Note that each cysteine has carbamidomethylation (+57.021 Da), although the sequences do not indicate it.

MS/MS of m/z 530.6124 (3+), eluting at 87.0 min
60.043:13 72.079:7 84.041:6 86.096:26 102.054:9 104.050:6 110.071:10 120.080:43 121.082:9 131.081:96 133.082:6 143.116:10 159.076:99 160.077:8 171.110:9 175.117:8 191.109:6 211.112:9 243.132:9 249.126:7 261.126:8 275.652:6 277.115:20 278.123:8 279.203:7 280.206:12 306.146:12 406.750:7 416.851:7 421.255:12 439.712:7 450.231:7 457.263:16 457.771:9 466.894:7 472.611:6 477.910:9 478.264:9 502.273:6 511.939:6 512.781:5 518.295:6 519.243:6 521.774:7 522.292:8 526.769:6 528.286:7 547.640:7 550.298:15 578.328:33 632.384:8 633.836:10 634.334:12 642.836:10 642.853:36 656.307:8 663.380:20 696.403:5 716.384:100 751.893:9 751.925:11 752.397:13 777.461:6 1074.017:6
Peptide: SAFELEHIIEFVR
P(correct): 90%
Competing matches: n/a
Backbone bonds with an ion: 9 of 12 | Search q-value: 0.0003 | Protein match: protein disulfide-isomerase (L484_009835, W9SCL0) | Position in protein: 374-386 | Observed mass: 1588.815 Da
Fragment assignments:
60.043 13 unknown
72.079 7 V immonium
84.041 6 unknown
86.096 26 L/I immonium
102.054 9 E immonium
104.050 6 unknown
110.071 10 H immonium
120.080 43 F immonium
121.082 9 F immonium M+1
131.081 96 a2
133.082 6 unknown
143.116 10 unknown
159.076 99 b2
160.077 8 unknown
171.110 9 unknown
175.117 8 y1
191.109 6 unknown
211.112 9 unknown
243.132 9 int EL
249.126 7 unknown
261.126 8 unknown
275.652 6 y4 2+
277.115 20 int FE
278.123 8 unknown
279.203 7 unknown
280.206 12 unknown
306.146 12 b3
406.750 7 unknown
416.851 7 unknown
421.255 12 y3
439.712 7 unknown
450.231 7 unknown
457.263 16 y7 2+
457.771 9 unknown
466.894 7 unknown
472.611 6 unknown
477.910 9 unknown
478.264 9 unknown
502.273 6 unknown
511.939 6 unknown
512.781 5 y8-H2O 2+
518.295 6 unknown
519.243 6 int FELE
521.774 7 unknown
522.292 8 unknown
526.769 6 unknown
528.286 7 unknown
547.640 7 unknown
550.298 15 y4
578.328 33 y9 2+
632.384 8 unknown
633.836 10 y10-H2O 2+
634.334 12 y10-NH3 2+
642.836 10 unknown
642.853 36 y10 2+
656.307 8 unknown
663.380 20 y5
696.403 5 unknown
716.384 100 y11 2+
751.893 9 y12 2+
751.925 11 unknown
752.397 13 y12 2+ M+1
777.461 6 unknown
1074.017 6 unknown

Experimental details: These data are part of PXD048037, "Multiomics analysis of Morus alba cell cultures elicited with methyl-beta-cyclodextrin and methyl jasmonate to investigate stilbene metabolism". Species: Morus alba. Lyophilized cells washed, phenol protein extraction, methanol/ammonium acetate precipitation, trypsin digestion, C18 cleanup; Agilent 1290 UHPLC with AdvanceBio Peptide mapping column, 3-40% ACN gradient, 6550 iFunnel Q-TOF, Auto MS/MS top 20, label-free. The sample: material: suspension culture cells; extract: total protein, phenol extraction, tryptic digest; treatment: control (unelicited); time: 72 h. The proteins were cleaved with trypsin. The instrument was 6550 iFunnel Q-TOF LC/MS, and the fragmentation method was CID.